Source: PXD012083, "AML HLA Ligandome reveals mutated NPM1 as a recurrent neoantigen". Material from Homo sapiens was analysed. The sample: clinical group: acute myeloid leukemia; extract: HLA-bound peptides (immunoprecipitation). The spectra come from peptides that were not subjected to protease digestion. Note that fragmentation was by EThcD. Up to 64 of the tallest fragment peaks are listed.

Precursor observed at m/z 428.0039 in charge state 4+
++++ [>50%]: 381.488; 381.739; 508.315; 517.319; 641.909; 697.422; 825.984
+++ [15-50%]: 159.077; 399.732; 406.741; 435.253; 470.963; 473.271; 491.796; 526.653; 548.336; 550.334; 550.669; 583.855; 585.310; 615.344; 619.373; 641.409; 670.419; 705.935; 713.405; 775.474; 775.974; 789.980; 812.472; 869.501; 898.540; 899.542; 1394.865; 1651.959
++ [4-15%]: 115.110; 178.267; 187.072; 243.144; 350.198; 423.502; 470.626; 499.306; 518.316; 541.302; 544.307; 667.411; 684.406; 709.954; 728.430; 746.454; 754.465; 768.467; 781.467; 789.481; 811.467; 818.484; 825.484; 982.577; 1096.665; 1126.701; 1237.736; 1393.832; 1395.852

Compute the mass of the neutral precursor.
From (m/z − 1.00728) × 4 we get 1707.986 Da.

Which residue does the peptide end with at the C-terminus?
Glycine [G].

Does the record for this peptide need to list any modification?
No modification to report.

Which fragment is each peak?
c14 2+ 697.422, y15 3+ 508.315, y15 4+ 381.488, c15 3+ 517.319, y15 4+ iso1 381.739, c13 2+ 619.373, c6 585.310, z16 3+ 526.653, c9 869.501, c8 812.472, c11 2+ 548.336, c9 2+ 435.253, z12 2+ 641.409, a2 159.077, c12 2+ 583.855, c10 2+ 491.796, z9+H 899.542, c7 713.405, z6 615.344, c8 2+ 406.741, c15 2+ iso1 775.974, z14 3+ iso1 470.963, z9 898.540, z4 473.271, c15 2+ 775.474, c13 1237.736, b2 187.072, z14 3+ 470.626, z5 544.307, c10 982.577, z7 728.430, precursor-H2O 4+ 423.502, z11+H 1126.701, c14 1393.832, c8-H 811.467, z16 2+ 789.481, z10 2+ 499.306

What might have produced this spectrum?
DAPAGRKVGLIAARRTG
Confidence: almost certain, 99%